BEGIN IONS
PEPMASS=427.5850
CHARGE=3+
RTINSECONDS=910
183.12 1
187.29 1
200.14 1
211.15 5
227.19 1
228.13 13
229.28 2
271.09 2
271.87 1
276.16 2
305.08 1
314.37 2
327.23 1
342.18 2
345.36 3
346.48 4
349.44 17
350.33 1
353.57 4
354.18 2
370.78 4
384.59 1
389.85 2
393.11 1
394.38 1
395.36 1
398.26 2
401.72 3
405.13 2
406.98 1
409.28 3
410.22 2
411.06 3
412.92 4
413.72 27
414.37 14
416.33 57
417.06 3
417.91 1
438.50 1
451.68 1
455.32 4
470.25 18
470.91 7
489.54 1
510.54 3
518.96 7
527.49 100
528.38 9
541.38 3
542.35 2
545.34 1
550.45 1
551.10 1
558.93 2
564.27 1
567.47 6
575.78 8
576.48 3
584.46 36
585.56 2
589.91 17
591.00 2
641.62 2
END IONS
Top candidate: LNNLERPVGIR, probability 99%
PTMs: none
Theoretical neutral mass: 1279.7361 Da
Bond coverage: 6 of 10
Residues the ladder does not order: L1-N2, P7-V8, G9-R11
Peak assignments:
211.15: b2-NH3
228.13: b2
342.18: b3
345.36: y3
349.44: y6^2
370.78: b6^2
413.72: y7^2
455.32: b4
470.25: y8^2
527.49: y9^2
541.38: y5
584.46: y10^2 or b5

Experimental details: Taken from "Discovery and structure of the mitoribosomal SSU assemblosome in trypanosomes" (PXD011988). Sample species: Trypanosoma brucei brucei TREU927. The sample: strain: TREU927; material: affinity-purified mitoribosomal small subunit assembly intermediate. Digestion: trypsin. Instrument for these spectra: LTQ Orbitrap Elite. Fragment masses are of low resolution, good to about 0.5 m/z.